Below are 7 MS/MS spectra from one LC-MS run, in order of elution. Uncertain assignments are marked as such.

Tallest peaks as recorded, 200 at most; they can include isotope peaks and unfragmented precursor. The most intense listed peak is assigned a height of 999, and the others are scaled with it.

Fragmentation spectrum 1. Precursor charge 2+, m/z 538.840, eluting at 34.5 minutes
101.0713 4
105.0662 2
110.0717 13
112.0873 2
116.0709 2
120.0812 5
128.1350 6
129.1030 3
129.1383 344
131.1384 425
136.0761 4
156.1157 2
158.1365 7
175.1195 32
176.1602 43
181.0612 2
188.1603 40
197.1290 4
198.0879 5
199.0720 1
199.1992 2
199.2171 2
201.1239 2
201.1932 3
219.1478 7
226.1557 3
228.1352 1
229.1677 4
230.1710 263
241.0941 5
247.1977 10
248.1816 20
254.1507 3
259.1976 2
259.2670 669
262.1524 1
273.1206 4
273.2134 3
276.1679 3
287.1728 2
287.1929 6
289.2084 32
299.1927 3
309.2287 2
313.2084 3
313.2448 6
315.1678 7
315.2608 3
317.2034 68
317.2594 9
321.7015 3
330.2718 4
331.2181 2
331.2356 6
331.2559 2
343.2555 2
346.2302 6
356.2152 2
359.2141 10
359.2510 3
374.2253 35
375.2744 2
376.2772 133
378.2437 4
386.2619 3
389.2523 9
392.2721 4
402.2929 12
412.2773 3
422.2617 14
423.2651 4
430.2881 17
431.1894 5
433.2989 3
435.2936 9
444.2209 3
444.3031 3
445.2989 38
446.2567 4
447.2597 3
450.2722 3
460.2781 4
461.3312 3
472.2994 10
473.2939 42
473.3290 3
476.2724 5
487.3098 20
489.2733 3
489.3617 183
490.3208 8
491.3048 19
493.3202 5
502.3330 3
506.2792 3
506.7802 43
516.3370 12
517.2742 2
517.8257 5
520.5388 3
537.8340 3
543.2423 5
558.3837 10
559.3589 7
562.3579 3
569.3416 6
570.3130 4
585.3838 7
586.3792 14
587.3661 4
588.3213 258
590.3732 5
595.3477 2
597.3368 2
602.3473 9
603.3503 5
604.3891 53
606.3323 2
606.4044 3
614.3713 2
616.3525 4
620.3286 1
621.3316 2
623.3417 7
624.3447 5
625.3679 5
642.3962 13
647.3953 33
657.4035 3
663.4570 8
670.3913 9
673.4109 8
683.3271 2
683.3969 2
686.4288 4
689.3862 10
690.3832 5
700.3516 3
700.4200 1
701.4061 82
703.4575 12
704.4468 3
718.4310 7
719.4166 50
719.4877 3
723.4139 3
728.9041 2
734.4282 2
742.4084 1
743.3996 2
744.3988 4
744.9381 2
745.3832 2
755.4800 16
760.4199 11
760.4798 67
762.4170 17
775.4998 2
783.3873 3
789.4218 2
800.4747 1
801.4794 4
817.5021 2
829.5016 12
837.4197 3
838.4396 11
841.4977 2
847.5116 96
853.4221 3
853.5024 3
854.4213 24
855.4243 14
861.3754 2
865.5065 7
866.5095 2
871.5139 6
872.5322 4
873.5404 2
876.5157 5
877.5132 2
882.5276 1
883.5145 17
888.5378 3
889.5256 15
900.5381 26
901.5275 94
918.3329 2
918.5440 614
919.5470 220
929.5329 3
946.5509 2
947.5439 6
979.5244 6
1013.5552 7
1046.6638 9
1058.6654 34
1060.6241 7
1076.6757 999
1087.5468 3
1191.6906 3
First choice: unassigned

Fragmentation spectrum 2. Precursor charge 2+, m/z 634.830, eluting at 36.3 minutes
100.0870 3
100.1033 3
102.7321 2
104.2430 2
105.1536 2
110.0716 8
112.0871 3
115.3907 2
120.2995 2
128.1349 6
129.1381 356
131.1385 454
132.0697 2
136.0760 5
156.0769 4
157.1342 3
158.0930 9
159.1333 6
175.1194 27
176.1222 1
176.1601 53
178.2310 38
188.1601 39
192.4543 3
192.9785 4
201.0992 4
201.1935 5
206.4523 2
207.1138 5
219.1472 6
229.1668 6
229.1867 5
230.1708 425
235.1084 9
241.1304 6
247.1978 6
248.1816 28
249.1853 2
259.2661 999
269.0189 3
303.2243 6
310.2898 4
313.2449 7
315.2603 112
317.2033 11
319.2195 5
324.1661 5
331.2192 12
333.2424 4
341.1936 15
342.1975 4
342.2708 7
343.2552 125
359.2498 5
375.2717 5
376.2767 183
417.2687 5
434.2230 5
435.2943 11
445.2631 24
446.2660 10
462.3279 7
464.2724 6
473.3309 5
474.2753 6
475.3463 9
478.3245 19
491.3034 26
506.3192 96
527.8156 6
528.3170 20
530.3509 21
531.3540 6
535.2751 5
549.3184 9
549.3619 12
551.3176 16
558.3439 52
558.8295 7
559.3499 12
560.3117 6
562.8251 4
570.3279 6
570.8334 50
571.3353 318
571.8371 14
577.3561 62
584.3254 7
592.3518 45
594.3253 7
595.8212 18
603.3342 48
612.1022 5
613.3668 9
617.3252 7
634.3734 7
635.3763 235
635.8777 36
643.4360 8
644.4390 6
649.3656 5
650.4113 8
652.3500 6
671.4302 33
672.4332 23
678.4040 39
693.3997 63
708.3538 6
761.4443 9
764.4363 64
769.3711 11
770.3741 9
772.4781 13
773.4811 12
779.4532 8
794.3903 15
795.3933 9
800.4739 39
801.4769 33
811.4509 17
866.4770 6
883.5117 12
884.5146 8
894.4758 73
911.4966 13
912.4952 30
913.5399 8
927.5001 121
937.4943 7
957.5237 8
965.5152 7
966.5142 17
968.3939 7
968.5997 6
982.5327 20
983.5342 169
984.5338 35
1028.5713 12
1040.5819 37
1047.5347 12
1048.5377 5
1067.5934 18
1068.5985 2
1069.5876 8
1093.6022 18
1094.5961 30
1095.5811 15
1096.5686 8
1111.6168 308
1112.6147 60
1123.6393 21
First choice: [TMT6plex]-TNLLEM[Oxidation]M[Oxidation]R [likely, 80%]
Assignments: 112.0871 [imm. R-NH3], 128.1349 [reporter], 129.1381 [reporter], 131.1385 [reporter], 158.0930 [y1-NH3], 175.1194 [y1], 176.1222 [y1 M+1], 230.1708 [cleaved tag], 303.2243 [a1], 331.2192 [b1], 417.2687 [a2], 445.2631 [b2], 446.2660 [b2 M+1], 530.3509 [a3], 531.3540 [a3 M+1], 558.3439 [b3], 559.3499 [b3 M+1], 643.4360 [a4], 644.4390 [a4 M+1], 671.4302 [b4], 672.4332 [b4 M+1], 772.4781 [a5], 773.4811 [a5 M+1], 800.4739 [b5], 801.4769 [b5 M+1], 883.5117 [b6-CH4SO], 884.5146 [b6-CH4SO M+1]

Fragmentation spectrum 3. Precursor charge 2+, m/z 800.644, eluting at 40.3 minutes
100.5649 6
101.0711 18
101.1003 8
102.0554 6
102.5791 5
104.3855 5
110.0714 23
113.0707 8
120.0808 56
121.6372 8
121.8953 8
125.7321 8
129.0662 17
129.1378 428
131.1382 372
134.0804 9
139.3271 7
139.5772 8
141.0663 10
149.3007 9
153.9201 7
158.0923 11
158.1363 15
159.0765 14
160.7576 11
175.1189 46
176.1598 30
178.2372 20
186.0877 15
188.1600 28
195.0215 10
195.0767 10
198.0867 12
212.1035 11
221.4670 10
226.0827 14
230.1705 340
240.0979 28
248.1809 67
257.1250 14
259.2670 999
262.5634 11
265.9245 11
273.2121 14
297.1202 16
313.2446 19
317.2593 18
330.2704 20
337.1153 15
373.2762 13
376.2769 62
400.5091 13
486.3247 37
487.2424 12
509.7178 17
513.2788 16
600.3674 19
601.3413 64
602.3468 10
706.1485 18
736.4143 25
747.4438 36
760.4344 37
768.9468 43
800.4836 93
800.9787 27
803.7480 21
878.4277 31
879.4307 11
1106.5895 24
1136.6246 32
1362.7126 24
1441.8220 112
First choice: unidentified

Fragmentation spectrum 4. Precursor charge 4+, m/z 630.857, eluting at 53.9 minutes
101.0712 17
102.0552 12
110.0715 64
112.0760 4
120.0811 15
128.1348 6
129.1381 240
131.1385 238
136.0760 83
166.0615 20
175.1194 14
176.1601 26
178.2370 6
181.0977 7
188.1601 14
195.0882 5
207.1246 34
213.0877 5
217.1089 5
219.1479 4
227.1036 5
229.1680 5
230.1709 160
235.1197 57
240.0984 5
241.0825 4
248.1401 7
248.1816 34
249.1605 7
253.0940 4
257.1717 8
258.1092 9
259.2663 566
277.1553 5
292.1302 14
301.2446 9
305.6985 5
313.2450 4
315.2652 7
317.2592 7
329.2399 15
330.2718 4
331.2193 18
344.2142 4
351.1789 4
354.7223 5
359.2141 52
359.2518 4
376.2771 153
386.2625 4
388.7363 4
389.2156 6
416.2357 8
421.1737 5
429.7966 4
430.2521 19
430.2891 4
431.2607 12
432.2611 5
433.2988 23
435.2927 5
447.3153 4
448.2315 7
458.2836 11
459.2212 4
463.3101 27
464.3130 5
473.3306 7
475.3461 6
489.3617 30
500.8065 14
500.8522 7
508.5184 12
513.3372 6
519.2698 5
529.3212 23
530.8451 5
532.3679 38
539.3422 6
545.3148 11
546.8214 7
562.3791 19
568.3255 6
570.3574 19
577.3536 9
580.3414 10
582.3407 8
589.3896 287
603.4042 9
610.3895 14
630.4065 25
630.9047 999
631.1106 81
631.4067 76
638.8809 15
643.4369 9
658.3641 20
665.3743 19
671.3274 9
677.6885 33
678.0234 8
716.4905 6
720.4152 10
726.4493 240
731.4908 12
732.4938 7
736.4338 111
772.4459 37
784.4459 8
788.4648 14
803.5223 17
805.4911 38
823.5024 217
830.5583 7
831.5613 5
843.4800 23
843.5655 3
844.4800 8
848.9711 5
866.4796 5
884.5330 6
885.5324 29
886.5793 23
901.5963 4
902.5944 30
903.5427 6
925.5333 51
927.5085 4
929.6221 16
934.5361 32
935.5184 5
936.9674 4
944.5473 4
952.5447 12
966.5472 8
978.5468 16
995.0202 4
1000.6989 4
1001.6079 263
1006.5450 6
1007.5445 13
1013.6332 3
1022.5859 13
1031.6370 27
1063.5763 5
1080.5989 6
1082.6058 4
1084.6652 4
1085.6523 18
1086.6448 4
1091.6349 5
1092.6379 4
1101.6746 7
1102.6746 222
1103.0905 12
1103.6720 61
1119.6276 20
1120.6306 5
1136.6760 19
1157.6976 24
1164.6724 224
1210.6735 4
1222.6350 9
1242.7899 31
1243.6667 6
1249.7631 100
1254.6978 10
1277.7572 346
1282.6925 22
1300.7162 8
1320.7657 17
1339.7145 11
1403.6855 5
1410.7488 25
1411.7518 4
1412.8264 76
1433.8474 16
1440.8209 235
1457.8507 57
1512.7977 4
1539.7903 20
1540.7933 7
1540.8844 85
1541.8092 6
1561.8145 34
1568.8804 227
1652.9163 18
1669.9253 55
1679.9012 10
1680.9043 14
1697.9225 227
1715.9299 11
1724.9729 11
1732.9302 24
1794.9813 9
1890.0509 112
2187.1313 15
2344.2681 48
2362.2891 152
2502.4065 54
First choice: none found

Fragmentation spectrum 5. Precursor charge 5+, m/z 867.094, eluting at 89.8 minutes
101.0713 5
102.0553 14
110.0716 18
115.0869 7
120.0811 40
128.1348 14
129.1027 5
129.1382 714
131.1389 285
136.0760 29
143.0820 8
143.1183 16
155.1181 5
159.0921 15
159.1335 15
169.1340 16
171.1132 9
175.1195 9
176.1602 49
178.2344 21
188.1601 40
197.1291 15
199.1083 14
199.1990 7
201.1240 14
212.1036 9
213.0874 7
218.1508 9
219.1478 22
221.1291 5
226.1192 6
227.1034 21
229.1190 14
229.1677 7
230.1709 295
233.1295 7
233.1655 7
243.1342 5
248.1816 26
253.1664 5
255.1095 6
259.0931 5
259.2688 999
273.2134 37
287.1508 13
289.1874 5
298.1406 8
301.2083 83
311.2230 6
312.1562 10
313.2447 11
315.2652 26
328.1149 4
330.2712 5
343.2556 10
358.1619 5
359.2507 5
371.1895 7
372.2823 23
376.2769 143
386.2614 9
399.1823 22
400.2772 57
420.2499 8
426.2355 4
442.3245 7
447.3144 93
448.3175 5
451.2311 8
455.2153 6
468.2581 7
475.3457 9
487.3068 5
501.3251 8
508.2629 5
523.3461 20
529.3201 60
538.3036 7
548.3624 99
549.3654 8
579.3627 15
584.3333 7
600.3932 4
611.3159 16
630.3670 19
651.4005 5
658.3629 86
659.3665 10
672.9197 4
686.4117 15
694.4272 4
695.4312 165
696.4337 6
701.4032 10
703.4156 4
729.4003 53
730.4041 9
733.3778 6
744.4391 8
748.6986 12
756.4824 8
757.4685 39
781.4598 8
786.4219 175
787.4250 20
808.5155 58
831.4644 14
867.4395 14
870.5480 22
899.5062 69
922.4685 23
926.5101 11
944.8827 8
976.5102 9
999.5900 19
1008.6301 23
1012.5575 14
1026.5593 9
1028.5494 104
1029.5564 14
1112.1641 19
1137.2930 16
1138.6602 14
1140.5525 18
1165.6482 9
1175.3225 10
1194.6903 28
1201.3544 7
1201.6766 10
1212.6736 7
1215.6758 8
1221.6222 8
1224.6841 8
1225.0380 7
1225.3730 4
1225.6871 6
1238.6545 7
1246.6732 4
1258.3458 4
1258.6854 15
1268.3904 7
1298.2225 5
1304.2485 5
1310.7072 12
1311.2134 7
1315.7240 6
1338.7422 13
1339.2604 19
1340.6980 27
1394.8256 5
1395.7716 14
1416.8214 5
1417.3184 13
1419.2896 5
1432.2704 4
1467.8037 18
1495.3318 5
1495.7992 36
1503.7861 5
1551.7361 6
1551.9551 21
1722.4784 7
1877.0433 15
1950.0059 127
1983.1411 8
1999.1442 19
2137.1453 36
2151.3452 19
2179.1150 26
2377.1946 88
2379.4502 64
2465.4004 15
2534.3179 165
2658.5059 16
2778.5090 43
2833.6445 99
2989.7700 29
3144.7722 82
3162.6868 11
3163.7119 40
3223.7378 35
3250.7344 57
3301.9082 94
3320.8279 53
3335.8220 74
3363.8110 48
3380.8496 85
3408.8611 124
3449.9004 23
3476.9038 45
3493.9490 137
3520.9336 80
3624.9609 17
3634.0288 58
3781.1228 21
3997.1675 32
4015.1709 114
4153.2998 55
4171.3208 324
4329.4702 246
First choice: unidentified

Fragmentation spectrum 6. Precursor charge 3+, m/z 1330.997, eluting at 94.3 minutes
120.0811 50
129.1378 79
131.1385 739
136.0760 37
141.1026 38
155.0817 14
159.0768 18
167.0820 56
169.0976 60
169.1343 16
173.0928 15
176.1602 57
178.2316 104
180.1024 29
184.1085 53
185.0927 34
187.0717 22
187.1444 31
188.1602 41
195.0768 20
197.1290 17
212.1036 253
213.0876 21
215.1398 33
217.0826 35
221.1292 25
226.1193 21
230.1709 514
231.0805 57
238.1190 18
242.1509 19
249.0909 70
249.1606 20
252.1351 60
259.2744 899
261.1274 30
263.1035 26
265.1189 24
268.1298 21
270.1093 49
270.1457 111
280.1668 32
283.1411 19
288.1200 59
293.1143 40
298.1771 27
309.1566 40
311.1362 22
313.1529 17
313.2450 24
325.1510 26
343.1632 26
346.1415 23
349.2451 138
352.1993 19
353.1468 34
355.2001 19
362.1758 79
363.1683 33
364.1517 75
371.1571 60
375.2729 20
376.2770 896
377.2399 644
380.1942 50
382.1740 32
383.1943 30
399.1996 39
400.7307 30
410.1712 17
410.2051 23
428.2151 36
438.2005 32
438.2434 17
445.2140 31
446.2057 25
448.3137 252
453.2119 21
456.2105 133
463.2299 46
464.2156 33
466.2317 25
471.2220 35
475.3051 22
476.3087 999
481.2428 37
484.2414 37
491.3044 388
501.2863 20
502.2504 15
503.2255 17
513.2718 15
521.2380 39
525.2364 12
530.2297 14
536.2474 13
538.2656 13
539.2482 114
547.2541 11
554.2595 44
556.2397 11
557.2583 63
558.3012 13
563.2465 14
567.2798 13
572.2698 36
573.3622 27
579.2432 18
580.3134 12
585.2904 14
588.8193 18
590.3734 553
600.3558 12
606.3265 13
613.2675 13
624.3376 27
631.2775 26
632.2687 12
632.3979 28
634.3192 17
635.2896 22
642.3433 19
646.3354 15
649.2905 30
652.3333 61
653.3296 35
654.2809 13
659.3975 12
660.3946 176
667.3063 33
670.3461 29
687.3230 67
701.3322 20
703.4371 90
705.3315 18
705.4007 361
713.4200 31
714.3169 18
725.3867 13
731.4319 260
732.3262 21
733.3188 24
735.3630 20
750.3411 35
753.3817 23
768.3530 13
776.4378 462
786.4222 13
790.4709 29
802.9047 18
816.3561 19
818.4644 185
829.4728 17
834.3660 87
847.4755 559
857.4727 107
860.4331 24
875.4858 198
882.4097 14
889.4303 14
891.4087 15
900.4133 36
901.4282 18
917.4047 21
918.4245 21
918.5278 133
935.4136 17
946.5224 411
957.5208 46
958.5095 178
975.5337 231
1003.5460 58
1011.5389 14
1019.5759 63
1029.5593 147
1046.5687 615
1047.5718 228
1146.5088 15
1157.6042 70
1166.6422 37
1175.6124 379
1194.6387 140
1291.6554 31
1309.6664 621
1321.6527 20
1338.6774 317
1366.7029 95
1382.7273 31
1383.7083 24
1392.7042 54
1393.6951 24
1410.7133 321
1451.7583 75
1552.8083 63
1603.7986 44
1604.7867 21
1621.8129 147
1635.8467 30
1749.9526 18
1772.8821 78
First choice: no confident match

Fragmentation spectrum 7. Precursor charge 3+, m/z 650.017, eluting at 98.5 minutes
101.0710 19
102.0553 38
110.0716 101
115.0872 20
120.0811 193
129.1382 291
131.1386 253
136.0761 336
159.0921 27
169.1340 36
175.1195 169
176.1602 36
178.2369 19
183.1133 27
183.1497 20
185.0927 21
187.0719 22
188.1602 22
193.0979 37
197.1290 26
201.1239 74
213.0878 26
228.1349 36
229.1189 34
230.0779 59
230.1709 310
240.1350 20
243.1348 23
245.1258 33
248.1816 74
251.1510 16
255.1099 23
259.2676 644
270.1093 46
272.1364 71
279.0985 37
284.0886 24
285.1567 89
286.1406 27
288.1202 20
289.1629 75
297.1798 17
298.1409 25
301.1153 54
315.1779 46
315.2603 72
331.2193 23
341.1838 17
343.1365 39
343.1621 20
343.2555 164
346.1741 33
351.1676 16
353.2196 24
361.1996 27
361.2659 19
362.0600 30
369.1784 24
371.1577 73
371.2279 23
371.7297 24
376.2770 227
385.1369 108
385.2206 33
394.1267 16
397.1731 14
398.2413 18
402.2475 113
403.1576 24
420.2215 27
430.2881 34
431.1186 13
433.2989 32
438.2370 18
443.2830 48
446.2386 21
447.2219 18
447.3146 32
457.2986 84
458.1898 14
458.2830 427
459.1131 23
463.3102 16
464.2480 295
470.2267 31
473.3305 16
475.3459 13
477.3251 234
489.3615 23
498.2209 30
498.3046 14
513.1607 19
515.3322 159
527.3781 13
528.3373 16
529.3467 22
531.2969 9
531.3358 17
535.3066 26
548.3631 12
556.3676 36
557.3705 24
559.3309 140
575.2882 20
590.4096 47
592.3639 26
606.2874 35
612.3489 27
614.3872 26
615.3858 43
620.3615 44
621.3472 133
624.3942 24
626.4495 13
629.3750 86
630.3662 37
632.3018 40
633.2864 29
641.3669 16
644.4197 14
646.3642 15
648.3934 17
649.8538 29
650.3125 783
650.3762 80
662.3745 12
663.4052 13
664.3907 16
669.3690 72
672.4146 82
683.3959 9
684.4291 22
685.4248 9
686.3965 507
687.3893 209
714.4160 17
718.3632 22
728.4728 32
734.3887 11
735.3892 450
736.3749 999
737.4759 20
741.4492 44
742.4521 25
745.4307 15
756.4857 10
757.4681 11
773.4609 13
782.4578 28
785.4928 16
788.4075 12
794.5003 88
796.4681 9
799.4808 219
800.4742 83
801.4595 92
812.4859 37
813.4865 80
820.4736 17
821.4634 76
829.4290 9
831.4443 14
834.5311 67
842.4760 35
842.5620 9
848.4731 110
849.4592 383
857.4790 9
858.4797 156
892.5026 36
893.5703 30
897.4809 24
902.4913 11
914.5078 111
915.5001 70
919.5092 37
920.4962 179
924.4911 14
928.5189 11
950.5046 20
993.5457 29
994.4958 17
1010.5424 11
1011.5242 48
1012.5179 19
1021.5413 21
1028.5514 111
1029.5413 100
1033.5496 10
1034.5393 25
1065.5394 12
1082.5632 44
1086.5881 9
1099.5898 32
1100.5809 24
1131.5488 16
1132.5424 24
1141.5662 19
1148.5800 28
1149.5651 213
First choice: [TMT6plex]-INYDLANDLGNLLNR at M+1 [probable, 90%]
Monoisotopic mass: 1946.0424 Da
Order not shown by the fragments: none
Assignments: 129.1382 [reporter], 131.1386 [reporter], 136.0761 [imm. Y], 175.1195 [y1], 230.1709 [cleaved tag], 272.1364 [y2-NH3], 285.1567 [LGN internal], 286.1406 [DLG internal], 289.1629 [y2], 301.1153 [AND internal], 315.2603 [a1], 343.1621 [NDL internal], 343.2555 [b1], 385.2206 [y3-NH3], 398.2413 [LGNL internal], 402.2475 [y3], 457.2986 [b2], 498.3046 [y4-NH3], 515.3322 [y4], 592.3639 [a3], 612.3489 [y5-NH3], 620.3615 [b3], 629.3750 [y5], 669.3690 [y6-NH3], 686.3965 [y6], 718.3632 [b4-NH3], 735.3892 [b4], 782.4578 [y7-NH3], 799.4808 [y7], 820.4736 [a5], 831.4443 [b5-NH3], 848.4731 [b5], 897.4809 [y8-NH3], 902.4913 [b6-NH3], 914.5078 [y8], 919.5092 [b6], 1010.5424 [y9-H2O], 1011.5242 [y9-NH3], 1028.5514 [y9], 1033.5496 [b7], 1082.5632 [y10-NH3], 1099.5898 [y10], 1131.5488 [b8-NH3], 1132.5424 [b8-NH3 M+1], 1148.5800 [b8]

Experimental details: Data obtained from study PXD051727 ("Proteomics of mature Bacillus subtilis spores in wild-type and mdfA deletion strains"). Taxonomy: Bacillus subtilis PY79. Sample conditions: strain: PY79; material: mature spores; extract: high pH reversed-phase peptide fraction; fraction: 4. Enzymatic digestion was performed using trypsin. Mass spectrometer: Orbitrap Fusion.